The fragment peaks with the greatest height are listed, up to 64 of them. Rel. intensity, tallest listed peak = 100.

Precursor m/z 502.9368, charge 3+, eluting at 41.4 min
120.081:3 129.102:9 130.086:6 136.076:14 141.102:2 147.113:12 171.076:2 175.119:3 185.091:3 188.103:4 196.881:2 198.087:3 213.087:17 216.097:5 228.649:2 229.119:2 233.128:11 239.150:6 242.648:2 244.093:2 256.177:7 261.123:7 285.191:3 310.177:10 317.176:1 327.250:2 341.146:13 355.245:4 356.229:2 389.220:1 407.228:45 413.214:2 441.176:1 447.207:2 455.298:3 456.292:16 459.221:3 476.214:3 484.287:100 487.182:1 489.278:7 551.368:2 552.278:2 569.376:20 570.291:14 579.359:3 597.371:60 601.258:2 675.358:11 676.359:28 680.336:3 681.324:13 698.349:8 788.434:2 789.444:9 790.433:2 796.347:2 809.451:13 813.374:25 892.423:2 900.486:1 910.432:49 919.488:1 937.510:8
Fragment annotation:
b4: 484.287
b5: 597.371
y7: 910.432
y3: 407.228
y6: 813.374
a5: 569.376
int. PD: 213.087
a4: 456.292
immonium Y: 136.076
y4: 570.291
b7: 809.451
y5-NH3: 681.324
int. PDQ: 341.146
y1: 147.113
int. YP-CO: 233.128
y2: 310.177
y1-H2O: 129.102
y5: 698.349
b8: 937.510
b2: 256.177
int. YP: 261.123
y1-NH3: 130.086
b2-NH3: 239.150
int. DQ-CO: 216.097
b3: 355.245
int. PD-CO: 185.091
b2-NH3++: 120.081
b5-H2O: 579.359
y6-NH3: 796.347
b4++: 242.648
y7-H2O: 892.423
a3: 327.250
int. DQ: 244.093
y4-H2O: 552.278
int. PDQYP: 601.258
y7-NH3++: 447.207
int. VE: 229.119
y3-H2O: 389.220
Top candidate: VRVELPDQYPYK
Assignment confidence: 99%
Formula: C70H107N17O20 | Intensity explained: 83% | Backbone bonds with an ion: 10 of 11 | Taxon: Sordaria macrospora | Neutral mass: 1505.789 Da | Residues whose order the peaks leave open: V1-R2

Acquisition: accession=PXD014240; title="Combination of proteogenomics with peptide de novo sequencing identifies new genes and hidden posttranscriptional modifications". The biological source of the sample is Sordaria macrospora. Recorded for this sample: strain: R19027 (wild type); genotype: wild type; genome: PRJNA391581; material: mycelium; time: 7 days; medium: BMM liquid medium; method: trypsin digestion, pH 8. Enzyme: trypsin.